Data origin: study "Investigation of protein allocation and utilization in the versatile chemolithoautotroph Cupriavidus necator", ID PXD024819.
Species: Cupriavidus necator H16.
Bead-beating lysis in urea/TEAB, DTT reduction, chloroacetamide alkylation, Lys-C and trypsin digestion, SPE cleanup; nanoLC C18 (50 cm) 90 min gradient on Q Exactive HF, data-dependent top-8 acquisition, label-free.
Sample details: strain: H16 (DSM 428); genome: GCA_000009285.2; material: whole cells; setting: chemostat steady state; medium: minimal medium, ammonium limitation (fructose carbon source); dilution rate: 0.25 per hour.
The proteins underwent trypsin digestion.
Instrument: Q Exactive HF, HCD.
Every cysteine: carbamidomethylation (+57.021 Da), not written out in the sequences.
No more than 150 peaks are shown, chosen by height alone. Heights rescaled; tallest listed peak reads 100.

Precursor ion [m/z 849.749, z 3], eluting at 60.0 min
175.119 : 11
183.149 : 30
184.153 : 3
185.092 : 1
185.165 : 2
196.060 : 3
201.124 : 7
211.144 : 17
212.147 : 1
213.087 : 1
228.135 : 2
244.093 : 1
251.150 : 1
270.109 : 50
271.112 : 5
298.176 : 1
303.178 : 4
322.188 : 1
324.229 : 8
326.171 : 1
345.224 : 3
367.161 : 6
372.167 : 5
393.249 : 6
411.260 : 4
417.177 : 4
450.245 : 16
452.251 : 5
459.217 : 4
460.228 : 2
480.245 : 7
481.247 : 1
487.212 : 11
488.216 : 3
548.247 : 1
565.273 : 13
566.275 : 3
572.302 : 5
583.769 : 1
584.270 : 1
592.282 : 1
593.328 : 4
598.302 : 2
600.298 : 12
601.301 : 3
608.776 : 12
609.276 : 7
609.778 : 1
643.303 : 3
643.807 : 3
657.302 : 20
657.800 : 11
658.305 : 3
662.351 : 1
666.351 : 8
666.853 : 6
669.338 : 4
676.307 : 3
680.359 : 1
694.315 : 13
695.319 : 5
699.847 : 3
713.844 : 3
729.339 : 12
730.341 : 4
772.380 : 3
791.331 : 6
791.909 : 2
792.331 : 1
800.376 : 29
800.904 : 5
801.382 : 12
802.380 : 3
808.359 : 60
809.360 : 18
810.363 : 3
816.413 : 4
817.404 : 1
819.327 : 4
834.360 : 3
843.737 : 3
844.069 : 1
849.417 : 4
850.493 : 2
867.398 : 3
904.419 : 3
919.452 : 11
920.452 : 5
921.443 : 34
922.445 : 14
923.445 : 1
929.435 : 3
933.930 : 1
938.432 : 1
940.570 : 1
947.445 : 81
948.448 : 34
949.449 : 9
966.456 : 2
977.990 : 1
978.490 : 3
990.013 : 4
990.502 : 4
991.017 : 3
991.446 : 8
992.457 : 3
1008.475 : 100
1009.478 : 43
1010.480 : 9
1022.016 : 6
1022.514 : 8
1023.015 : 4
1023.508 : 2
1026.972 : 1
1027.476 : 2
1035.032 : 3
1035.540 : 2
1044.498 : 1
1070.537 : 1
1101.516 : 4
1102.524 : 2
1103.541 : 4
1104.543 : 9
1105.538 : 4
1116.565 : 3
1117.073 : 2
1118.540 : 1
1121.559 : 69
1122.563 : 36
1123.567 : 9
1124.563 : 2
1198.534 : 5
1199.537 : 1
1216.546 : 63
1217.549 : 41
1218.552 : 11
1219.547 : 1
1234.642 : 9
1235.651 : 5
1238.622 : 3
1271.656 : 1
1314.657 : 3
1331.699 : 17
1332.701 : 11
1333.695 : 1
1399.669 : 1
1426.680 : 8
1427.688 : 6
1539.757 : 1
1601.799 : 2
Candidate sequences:
- MFAHIEAFPGDPILSLNEDFQR, 99%
PTMs: none
Molecular formula: C116H171N29O34S
Explained intensity: 91%
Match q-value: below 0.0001
From protein: Aspartate/tyrosine/aromatic aminotransferase (tyrB2, Q0K2A2)
Location: 1-22
Organism: Cupriavidus necator
Peaks accounted for: 175.119 y1+ | 183.149 int(PI-CO) | 184.153 int(PI-CO) M+1 | 185.092 int(DP-CO) | 201.124 int(LS) | 211.144 int(PI) | 212.147 int(PI) M+1 | 213.087 int(DP) | 228.135 int(LN) | 244.093 int(NE) | 251.150 int(HI) | 270.109 int(PGD) | 271.112 int(PGD) M+1 | 303.178 y2+ | 322.188 int(AHI) | 324.229 int(PIL) | 326.171 int(DPI) | 367.161 int(PGDP) | 411.260 int(PILS) | 417.177 int(FPGD) | 450.245 y3+ | 459.217 a4+ | 480.245 int(PGDPI) | 481.247 int(PGDPI) M+1 | 487.212 b4+ | 488.216 b4+ M+1 | 548.247 y4-NH3+ | 565.273 y4+ | 566.275 y4+ M+1 | 572.302 a5+ | 593.328 int(PGDPIL) | 600.298 b5+ | 601.301 b5+ M+1 | 608.776 b11++ | 609.276 b11++ M+1 | 609.778 b11++ M+2 | 657.302 b12++ | 657.800 b12++ M+1 | 658.305 b12++ M+2 | 666.351 y11++ | 666.853 y11++ M+1 | 676.307 y5-H2O+ | 694.315 y5+ | 695.319 y5+ M+1 | 713.844 b13++ | 729.339 b6+ | 730.341 b6+ M+1 | 772.380 a7+ | 791.331 y6-NH3+ | 792.331 y6-NH3+ M+1 | 800.376 b7+ | 800.904 y14++ | 801.382 b7+ M+1 | 802.380 b7+ M+2 | 808.359 y6+ | 809.360 y6+ M+1 | 810.363 y6+ M+2 | 904.419 y7-NH3+ | 919.452 a8+ | 920.452 a8+ M+1 | 921.443 y7+ | 922.445 y7+ M+1 | 923.445 y7+ M+2 | 929.435 b8-H2O+ | 947.445 b8+ | 948.448 b8+ M+1 | 949.449 b8+ M+2 | 991.446 y8-NH3+ | 992.457 y8-NH3+ M+1 | 1008.475 y8+ | 1009.478 y8+ M+1 | 1010.480 y8+ M+2 | 1022.016 y18-H2O++ | 1022.514 y18-H2O++ M+1 | 1023.015 y18-H2O++ M+2 | 1023.508 y18-H2O++ M+3 | 1044.498 b9+ | 1101.516 b10+ | 1102.524 b10+ M+1 | 1103.541 y9-H2O+ | 1104.543 y9-NH3+ | 1105.538 y9-NH3+ M+1 | 1121.559 y9+ | 1122.563 y9+ M+1 | 1123.567 y9+ M+2 | 1124.563 y9+ M+3 | 1198.534 b11-H2O+ | 1199.537 b11-H2O+ M+1 | 1216.546 b11+ | 1217.549 b11+ M+1 | 1218.552 b11+ M+2 | 1219.547 b11+ M+3 | 1234.642 y10+ | 1235.651 y10+ M+1 | 1314.657 y11-NH3+ | 1331.699 y11+ | 1332.701 y11+ M+1 | 1333.695 y11+ M+2 | 1426.680 b13+ | 1427.688 b13+ M+1 | 1539.757 b14+